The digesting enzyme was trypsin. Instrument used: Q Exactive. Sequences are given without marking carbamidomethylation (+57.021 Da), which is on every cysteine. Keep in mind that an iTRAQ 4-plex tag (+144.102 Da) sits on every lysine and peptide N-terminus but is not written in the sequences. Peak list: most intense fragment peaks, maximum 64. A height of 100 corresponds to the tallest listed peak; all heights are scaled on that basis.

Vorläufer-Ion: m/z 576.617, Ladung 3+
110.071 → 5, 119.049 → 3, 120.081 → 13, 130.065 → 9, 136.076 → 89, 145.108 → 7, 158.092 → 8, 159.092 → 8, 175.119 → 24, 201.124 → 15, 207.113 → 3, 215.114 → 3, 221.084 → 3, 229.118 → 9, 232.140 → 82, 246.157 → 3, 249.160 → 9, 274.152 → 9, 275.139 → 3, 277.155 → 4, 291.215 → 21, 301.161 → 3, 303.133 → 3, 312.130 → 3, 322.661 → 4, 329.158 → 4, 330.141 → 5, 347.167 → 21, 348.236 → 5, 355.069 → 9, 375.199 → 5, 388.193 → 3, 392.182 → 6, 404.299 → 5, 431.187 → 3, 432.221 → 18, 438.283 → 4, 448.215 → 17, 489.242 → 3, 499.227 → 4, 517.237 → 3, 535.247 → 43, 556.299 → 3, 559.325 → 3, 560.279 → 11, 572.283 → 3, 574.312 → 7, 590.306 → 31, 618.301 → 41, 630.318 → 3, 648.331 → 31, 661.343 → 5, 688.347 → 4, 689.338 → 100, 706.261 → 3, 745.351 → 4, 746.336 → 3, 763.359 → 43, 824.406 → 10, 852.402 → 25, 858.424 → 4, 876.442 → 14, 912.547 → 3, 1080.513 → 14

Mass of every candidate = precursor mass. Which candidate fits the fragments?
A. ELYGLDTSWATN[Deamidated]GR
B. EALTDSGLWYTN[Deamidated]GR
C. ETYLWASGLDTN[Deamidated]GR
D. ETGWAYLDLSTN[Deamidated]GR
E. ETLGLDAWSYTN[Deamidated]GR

Best fit: D
Totals of matched b and y ions: 5 for A, 6 for B, 6 for C, 15 for D and 6 for E.

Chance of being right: 0.99
Labelled peaks: 175.119 (y1), 232.140 (y2), 347.167 (y3), 448.215 (y4), 535.247 (y5), 648.331 (y6), 763.359 (y7), 876.442 (y8), 274.152 (b1), 375.199 (b2), 432.221 (b3), 618.301 (b4), 689.338 (b5), 852.402 (b6), 1080.513 (b8), 158.092 (y1-NH3), 215.114 (y2-NH3), 329.158 (y3-H2O), 330.141 (y3-NH3), 431.187 (y4-NH3), 517.237 (y5-H2O), 630.318 (y6-H2O), 745.351 (y7-H2O), 746.336 (y7-NH3), 858.424 (y8-H2O), 246.157 (a1), 590.306 (a4), 661.343 (a5), 824.406 (a6), 201.124 (internal LS), 229.118 (internal LD), 249.160 (internal YL-CO), 277.155 (internal YL), 392.182 (internal YLD), 136.076 (immonium Y), 159.092 (immonium W), 145.108 (intact tag)